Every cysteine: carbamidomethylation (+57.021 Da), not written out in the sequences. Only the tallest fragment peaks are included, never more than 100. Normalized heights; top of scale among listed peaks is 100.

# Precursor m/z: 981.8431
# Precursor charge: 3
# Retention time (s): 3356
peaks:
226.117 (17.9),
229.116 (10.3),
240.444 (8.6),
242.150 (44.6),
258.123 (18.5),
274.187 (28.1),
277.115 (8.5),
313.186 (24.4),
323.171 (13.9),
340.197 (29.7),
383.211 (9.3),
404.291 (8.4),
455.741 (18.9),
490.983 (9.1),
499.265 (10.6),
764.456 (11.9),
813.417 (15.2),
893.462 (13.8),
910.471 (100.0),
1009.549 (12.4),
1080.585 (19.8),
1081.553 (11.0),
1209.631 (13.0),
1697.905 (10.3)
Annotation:
274.187: y2
813.417: y7
910.471: y8
455.741: y8(2+)
1080.585: y10
242.150: b3
313.186: b4
499.265: b5
226.117: internal PQ
229.116: internal VE
258.123: internal AW
323.171: internal PPQ
340.197: internal PNK
Likeliest peptide: AAVAWEPNKPLTIEDVEVAPPQANEVR 90%
Modifications: none | Theoretical neutral mass: 2942.5138 Da | Precursor mass error: -2.1 ppm | Bonds covered: 7 of 26 | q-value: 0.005

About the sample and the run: The protease used was trypsin. Fragmented by HCD.